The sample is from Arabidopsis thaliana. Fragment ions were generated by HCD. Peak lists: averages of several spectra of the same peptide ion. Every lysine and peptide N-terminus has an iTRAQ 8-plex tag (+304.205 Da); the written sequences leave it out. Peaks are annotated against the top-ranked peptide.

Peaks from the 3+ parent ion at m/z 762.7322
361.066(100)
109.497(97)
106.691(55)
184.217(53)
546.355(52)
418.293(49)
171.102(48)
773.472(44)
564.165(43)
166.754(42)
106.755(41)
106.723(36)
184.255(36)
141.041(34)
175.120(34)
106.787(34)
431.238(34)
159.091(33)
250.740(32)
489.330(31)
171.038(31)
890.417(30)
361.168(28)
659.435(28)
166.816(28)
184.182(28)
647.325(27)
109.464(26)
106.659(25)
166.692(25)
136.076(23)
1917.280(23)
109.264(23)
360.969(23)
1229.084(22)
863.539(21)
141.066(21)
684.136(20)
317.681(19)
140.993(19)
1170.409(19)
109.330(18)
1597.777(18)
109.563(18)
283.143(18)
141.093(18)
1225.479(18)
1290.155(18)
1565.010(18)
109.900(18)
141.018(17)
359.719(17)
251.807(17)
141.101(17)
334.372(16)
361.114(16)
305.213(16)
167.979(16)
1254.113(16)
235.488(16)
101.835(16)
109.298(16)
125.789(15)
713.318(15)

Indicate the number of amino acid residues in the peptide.
Peptide length = 18 residues.

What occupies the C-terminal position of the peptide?
The residue is arginine (R).

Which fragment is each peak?
y1 175.12
y3 431.24
y5 647.33
y7 890.42
b1 418.29
b2 489.33
b3 546.36
b4 659.44
b6 773.47
imm. W 159.09
whole tag 305.21

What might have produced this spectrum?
{"LAGIGGFSEFLGWTDQQR": "near certain"}

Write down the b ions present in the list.
b1, b2, b3, b4 and b6.

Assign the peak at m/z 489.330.
The annotation at m/z 489.330 is b2, which stands for the first 2 residues (LA), charge 1+.